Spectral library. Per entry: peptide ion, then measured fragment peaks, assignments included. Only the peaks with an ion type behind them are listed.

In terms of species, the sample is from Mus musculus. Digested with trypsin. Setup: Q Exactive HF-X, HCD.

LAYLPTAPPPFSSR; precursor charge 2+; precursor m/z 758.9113
120.081	62	F immonium
136.076	100	Y immonium
175.119	11	y1
185.129	20	b2
252.134	8	int. PTA-H2O
270.145	6	int. PTA
348.192	57	b3
394.209	13	y7++
528.776	11	y10++
690.358	8	y6
770.388	5	y7-NH3
787.410	55	y7
858.445	9	y8
959.493	10	y9
1038.528	5	y10-H2O
1056.547	89	y10
ID confidence: very strong

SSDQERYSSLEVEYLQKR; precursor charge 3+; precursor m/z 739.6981
157.061	33	b2-H2O
175.119	70	y1
303.214	11	y2
354.214	18	y5++
409.730	12	y6-H2O++
431.273	25	y3
468.271	19	y7++
544.357	38	y4
707.421	71	y5
836.463	100	y6
1040.429	38	b9
1064.576	32	y8
1153.513	32	b10
1282.556	56	b11
ID confidence: very strong